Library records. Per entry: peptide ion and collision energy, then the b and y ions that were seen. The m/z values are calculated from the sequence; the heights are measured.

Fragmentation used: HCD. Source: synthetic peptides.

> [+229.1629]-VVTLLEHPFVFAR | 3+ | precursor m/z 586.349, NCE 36
mz:175.119; ab:110; annotation:y1
mz:329.239; ab:80; annotation:b1
mz:368.711; ab:130; annotation:y6^2
mz:393.224; ab:60; annotation:y3
mz:428.307; ab:90; annotation:b2
mz:437.240; ab:40; annotation:y7^2
mz:492.293; ab:140; annotation:y4
mz:511.316; ab:110; annotation:b7^2
mz:529.355; ab:220; annotation:b3
mz:633.376; ab:30; annotation:b9^2
mz:639.361; ab:190; annotation:y5
mz:642.439; ab:420; annotation:b4
mz:682.911; ab:30; annotation:b10^2
mz:736.414; ab:1000; annotation:y6
mz:755.523; ab:300; annotation:b5
mz:873.473; ab:110; annotation:y7
mz:884.565; ab:530; annotation:b6
mz:1002.516; ab:60; annotation:y8
mz:1021.624; ab:20; annotation:b7
mz:1115.600; ab:20; annotation:y9
mz:1228.684; ab:10; annotation:y10

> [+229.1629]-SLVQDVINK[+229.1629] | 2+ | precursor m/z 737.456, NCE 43
mz:317.202; ab:1000; annotation:b1
mz:376.276; ab:200; annotation:y1
mz:430.286; ab:680; annotation:b2
mz:490.319; ab:230; annotation:y2
mz:529.355; ab:310; annotation:b3
mz:603.403; ab:110; annotation:y3
mz:657.413; ab:130; annotation:b4
mz:702.471; ab:60; annotation:y4
mz:772.440; ab:690; annotation:b5
mz:817.498; ab:40; annotation:y5
mz:871.509; ab:70; annotation:b6
mz:945.557; ab:20; annotation:y6
mz:984.593; ab:10; annotation:b7

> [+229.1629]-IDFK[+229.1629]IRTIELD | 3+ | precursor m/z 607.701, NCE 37
mz:134.045; ab:197; annotation:y1
mz:247.129; ab:273; annotation:y2
mz:343.254; ab:273; annotation:b1
mz:376.171; ab:15; annotation:y3
mz:458.281; ab:1000; annotation:b2
mz:481.807; ab:394; annotation:b4^2
mz:538.349; ab:227; annotation:b5^2
mz:605.350; ab:30; annotation:b3
mz:616.400; ab:91; annotation:b6^2
mz:666.924; ab:30; annotation:b7^2
mz:682.411; ab:636; annotation:y9^2
mz:723.466; ab:45; annotation:b8^2
mz:739.924; ab:106; annotation:y10^2
mz:787.987; ab:167; annotation:b9^2
mz:844.529; ab:15; annotation:b10^2
mz:859.488; ab:30; annotation:y7

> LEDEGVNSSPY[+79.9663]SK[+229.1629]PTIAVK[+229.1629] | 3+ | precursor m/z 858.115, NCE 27
mz:243.134; ab:60; annotation:b2
mz:358.161; ab:80; annotation:b3
mz:376.276; ab:100; annotation:y1
mz:429.287; ab:70; annotation:y6^2
mz:475.344; ab:70; annotation:y2
mz:487.203; ab:60; annotation:b4
mz:544.225; ab:20; annotation:b5
mz:546.381; ab:120; annotation:y3
mz:607.915; ab:50; annotation:y7^2
mz:643.293; ab:110; annotation:b6
mz:651.431; ab:70; annotation:y8^2
mz:659.465; ab:30; annotation:y4
mz:757.336; ab:50; annotation:b7
mz:821.473; ab:1000; annotation:y10^2
mz:844.368; ab:60; annotation:b8
mz:857.566; ab:320; annotation:y6
mz:864.989; ab:500; annotation:y11^2
mz:908.505; ab:330; annotation:y12^2
mz:931.400; ab:70; annotation:b9
mz:965.526; ab:590; annotation:y13^2
mz:1015.060; ab:70; annotation:y14^2
mz:1043.571; ab:170; annotation:y15^2
mz:1165.606; ab:60; annotation:y17^2

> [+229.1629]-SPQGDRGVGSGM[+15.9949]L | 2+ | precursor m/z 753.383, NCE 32
mz:279.137; ab:60; annotation:y2
mz:317.202; ab:1000; annotation:b1
mz:435.735; ab:120; annotation:b6^2
mz:464.246; ab:40; annotation:b7^2
mz:480.212; ab:60; annotation:y5
mz:513.780; ab:50; annotation:b8^2
mz:542.314; ab:100; annotation:b3
mz:585.807; ab:50; annotation:b10^2
mz:595.285; ab:180; annotation:y12^2
mz:599.335; ab:50; annotation:b4
mz:614.318; ab:50; annotation:b11^2
mz:687.835; ab:170; annotation:b12^2
mz:714.362; ab:560; annotation:b5
mz:792.403; ab:350; annotation:y8
mz:870.463; ab:50; annotation:b6
mz:964.452; ab:70; annotation:y10
mz:1189.563; ab:230; annotation:y12

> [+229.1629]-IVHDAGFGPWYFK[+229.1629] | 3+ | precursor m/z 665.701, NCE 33
mz:290.194; ab:110; annotation:b3^2
mz:343.254; ab:70; annotation:b1
mz:347.708; ab:460; annotation:b4^2
mz:376.276; ab:440; annotation:y1
mz:383.226; ab:260; annotation:b5^2
mz:411.737; ab:820; annotation:b6^2
mz:436.747; ab:20; annotation:y4^2
mz:442.323; ab:160; annotation:b2
mz:485.273; ab:390; annotation:y5^2
mz:513.784; ab:730; annotation:y6^2
mz:523.344; ab:1000; annotation:y2
mz:562.309; ab:160; annotation:b9^2
mz:579.382; ab:80; annotation:b3
mz:655.348; ab:100; annotation:b10^2
mz:686.407; ab:770; annotation:y3
mz:694.409; ab:140; annotation:b4
mz:736.880; ab:50; annotation:b11^2
mz:765.446; ab:70; annotation:b5
mz:822.467; ab:140; annotation:b6
mz:872.487; ab:180; annotation:y4
mz:969.536; ab:300; annotation:b7
mz:1026.557; ab:330; annotation:b8
mz:1173.629; ab:10; annotation:y7
mz:1230.651; ab:20; annotation:y8

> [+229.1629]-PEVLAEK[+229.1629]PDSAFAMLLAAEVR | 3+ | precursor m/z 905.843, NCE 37
mz:175.119; ab:444; annotation:y1
mz:274.187; ab:629; annotation:y2
mz:456.266; ab:481; annotation:b2
mz:474.267; ab:74; annotation:y4
mz:545.304; ab:111; annotation:y5
mz:555.334; ab:407; annotation:b3
mz:613.381; ab:519; annotation:b7^2
mz:658.388; ab:111; annotation:y6
mz:668.418; ab:296; annotation:b4
mz:719.421; ab:1000; annotation:b9^2
mz:739.455; ab:185; annotation:b5
mz:762.937; ab:111; annotation:b10^2
mz:771.472; ab:111; annotation:y7
mz:798.456; ab:185; annotation:b11^2
mz:868.498; ab:222; annotation:b6
mz:871.990; ab:185; annotation:b12^2
mz:902.513; ab:74; annotation:y8
mz:907.509; ab:407; annotation:b13^2
mz:924.516; ab:148; annotation:y15^2
mz:973.029; ab:407; annotation:b14^2
mz:973.550; ab:370; annotation:y9
mz:1024.556; ab:111; annotation:y17^2
mz:1029.571; ab:185; annotation:b15^2
mz:1081.098; ab:74; annotation:y18^2
mz:1120.618; ab:111; annotation:y10
mz:1121.631; ab:111; annotation:b17^2
mz:1271.206; ab:74; annotation:b20^2
mz:1278.688; ab:407; annotation:y12
mz:1490.767; ab:185; annotation:y14

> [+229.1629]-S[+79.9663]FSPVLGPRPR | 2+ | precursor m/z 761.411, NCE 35
mz:175.119; ab:610; annotation:y1
mz:272.172; ab:1000; annotation:y2
mz:397.169; ab:530; annotation:b1
mz:489.796; ab:120; annotation:y9^2
mz:525.326; ab:300; annotation:y4
mz:563.330; ab:240; annotation:y10^2
mz:582.347; ab:620; annotation:y5
mz:674.355; ab:120; annotation:b10^2
mz:695.431; ab:630; annotation:y6
mz:891.552; ab:920; annotation:y8
mz:940.474; ab:100; annotation:b6
mz:978.584; ab:570; annotation:y9
mz:1125.653; ab:300; annotation:y10

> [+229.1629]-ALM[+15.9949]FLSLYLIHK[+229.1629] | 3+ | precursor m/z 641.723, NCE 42
mz:257.171; ab:630; annotation:y2^2
mz:301.207; ab:110; annotation:b1
mz:313.713; ab:110; annotation:y3^2
mz:370.255; ab:40; annotation:y4^2
mz:376.276; ab:950; annotation:y1
mz:414.291; ab:180; annotation:b2
mz:451.787; ab:40; annotation:y5^2
mz:513.335; ab:1000; annotation:y2
mz:561.327; ab:400; annotation:b3
mz:626.419; ab:380; annotation:y3
mz:708.395; ab:380; annotation:b4
mz:739.503; ab:190; annotation:y4
mz:821.479; ab:110; annotation:b5
mz:902.566; ab:80; annotation:y5
mz:908.511; ab:230; annotation:b6
mz:1021.595; ab:130; annotation:b7
mz:1184.659; ab:60; annotation:b8

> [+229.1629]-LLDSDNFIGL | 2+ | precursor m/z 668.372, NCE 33
mz:132.102; ab:70; annotation:y1
mz:189.123; ab:90; annotation:y2
mz:302.207; ab:50; annotation:y3
mz:343.254; ab:40; annotation:b1
mz:456.338; ab:50; annotation:b2
mz:571.365; ab:100; annotation:b3
mz:658.397; ab:90; annotation:b4
mz:773.424; ab:220; annotation:b5
mz:887.467; ab:1000; annotation:b6
mz:1034.536; ab:700; annotation:b7
mz:1147.620; ab:40; annotation:b8
mz:1204.641; ab:30; annotation:b9

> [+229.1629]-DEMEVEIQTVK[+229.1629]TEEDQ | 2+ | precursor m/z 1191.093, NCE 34
mz:147.076; ab:74; annotation:y1
mz:345.197; ab:593; annotation:b1
mz:474.240; ab:556; annotation:b2
mz:605.280; ab:296; annotation:b3
mz:734.323; ab:926; annotation:b4
mz:833.391; ab:481; annotation:b5
mz:880.979; ab:629; annotation:b11^2
mz:931.503; ab:259; annotation:b12^2
mz:962.434; ab:926; annotation:b6
mz:978.494; ab:593; annotation:y6
mz:996.024; ab:370; annotation:b13^2
mz:1060.545; ab:333; annotation:b14^2
mz:1075.518; ab:370; annotation:b7
mz:1077.562; ab:185; annotation:y7
mz:1118.059; ab:1000; annotation:b15^2
mz:1178.610; ab:259; annotation:y8
mz:1203.576; ab:370; annotation:b8
mz:1304.624; ab:111; annotation:b9
mz:1306.669; ab:185; annotation:y9
mz:1403.693; ab:111; annotation:b10
mz:1419.753; ab:185; annotation:y10
mz:1548.795; ab:148; annotation:y11

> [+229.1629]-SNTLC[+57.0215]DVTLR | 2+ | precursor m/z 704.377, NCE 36
mz:175.119; ab:580; annotation:y1
mz:288.203; ab:60; annotation:y2
mz:317.202; ab:140; annotation:b1
mz:389.251; ab:80; annotation:y3
mz:431.245; ab:120; annotation:b2
mz:488.319; ab:940; annotation:y4
mz:532.293; ab:250; annotation:b3
mz:603.346; ab:70; annotation:y5
mz:645.377; ab:340; annotation:b4
mz:763.377; ab:80; annotation:y6
mz:805.408; ab:150; annotation:b5
mz:876.461; ab:110; annotation:y7
mz:920.435; ab:1000; annotation:b6
mz:977.508; ab:110; annotation:y8
mz:1019.503; ab:200; annotation:b7
mz:1091.551; ab:150; annotation:y9
mz:1120.551; ab:190; annotation:b8
mz:1233.635; ab:130; annotation:b9